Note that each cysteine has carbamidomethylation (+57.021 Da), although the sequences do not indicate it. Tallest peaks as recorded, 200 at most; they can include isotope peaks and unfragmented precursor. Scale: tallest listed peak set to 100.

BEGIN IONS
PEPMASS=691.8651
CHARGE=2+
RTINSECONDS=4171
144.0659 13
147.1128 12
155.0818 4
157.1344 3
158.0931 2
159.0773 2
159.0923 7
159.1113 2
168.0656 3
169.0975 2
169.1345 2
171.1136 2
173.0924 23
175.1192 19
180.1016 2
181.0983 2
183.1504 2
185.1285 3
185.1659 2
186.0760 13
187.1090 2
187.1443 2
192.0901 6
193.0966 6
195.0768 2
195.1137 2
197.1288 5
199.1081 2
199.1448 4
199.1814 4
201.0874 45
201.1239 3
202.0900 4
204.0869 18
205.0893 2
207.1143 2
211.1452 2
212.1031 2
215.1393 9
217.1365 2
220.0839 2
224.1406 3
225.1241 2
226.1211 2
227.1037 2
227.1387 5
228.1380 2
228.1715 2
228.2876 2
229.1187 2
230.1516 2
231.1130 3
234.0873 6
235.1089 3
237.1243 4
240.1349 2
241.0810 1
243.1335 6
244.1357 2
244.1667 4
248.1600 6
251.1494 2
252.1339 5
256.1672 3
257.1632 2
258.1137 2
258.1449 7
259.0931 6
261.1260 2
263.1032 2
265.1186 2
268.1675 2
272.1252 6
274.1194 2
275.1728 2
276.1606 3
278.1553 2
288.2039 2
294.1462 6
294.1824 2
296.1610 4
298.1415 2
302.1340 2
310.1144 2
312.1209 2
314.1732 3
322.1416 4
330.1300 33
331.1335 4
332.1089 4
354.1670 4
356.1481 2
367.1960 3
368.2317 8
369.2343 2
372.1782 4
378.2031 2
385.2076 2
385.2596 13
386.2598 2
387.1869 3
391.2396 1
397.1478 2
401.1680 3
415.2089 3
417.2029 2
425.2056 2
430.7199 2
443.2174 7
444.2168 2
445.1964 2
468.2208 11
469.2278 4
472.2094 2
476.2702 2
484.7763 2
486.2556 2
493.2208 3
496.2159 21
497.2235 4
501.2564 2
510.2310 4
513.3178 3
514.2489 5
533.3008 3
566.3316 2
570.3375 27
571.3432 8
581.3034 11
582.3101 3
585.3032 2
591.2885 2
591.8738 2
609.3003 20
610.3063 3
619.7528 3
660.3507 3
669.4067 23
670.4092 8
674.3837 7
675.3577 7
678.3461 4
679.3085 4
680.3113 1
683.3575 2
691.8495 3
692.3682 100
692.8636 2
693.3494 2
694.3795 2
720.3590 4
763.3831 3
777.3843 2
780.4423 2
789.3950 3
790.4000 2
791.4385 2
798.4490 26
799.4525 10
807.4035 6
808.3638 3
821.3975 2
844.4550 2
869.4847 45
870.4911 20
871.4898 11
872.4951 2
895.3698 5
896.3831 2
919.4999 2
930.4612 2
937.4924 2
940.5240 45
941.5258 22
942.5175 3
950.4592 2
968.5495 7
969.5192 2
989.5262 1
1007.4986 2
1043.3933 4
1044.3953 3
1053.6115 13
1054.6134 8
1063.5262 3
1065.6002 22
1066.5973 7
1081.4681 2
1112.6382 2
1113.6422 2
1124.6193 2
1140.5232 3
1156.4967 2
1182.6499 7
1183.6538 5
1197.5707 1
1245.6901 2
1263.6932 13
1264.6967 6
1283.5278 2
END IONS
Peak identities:
175.1192,y1
288.2039,y2
385.2596,y3
513.3178,y4
570.3375,y5
669.4067,y6
798.4490,y7
869.4847,y8
940.5240,y9
1053.6115,y10
1182.6499,y11
201.0874,b2
330.1300,b3
443.2174,b4
514.2489,b5
158.0931,y1-NH3
368.2317,y3-NH3
780.4423,y7-H2O
312.1209,b3-H2O
425.2056,b4-H2O
173.0924,a2
302.1340,a3
486.2556,a5
683.3575,prec-NH3++
157.1344,internal LA-CO
183.1504,internal PL-CO
185.1285,internal LA
201.1239,internal EV-CO
211.1452,internal PL
215.1393,internal EL-CO
225.1241,internal EL-H2O
226.1211,internal QP
229.1187,internal EV
241.0810,internal EE-H2O
243.1335,internal EL
256.1672,internal LAA
259.0931,internal EE
272.1252,internal AAE
296.1610,internal ELA-H2O
314.1732,internal ELA
354.1670,internal EEL-H2O
372.1782,internal EEL
385.2076,internal ELAA
202.0900,b2 13C
244.1357,internal EL 13C
331.1335,b3 13C
369.2343,y3-NH3 13C
386.2598,y3 13C
444.2168,b4 13C
571.3432,y5 13C
670.4092,y6 13C
799.4525,y7 13C
870.4911,y8 13C
871.4898,y8 13C2
872.4951,y8 13C3
941.5258,y9 13C
1054.6134,y10 13C
1183.6538,y11 13C
Leading candidate: AEELAAEVGQPLR
Reliability: secure, 99%
Next best: none
Mods: none; Chemical formula: C59H99N17O21; Precursor mass error: -3.2 ppm; Intensity explained: 46%; Bonds covered: 11 of 12; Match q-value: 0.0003; Protein match: MPN domain-containing protein (A0A8R2AGE5); Protein positions: 74-86; Organism: Bombyx mori; Neutral mass: 1381.716 Da

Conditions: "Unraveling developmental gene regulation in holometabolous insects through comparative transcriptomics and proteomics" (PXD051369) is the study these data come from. Sample species: Bombyx mori. Sample conditions: material: whole animal; time: pupa, day 3 post-pupation; stage: pupa. Proteins were subjected to digestion with trypsin. Which instrument and fragmentation? Orbitrap Exploris 480 and HCD.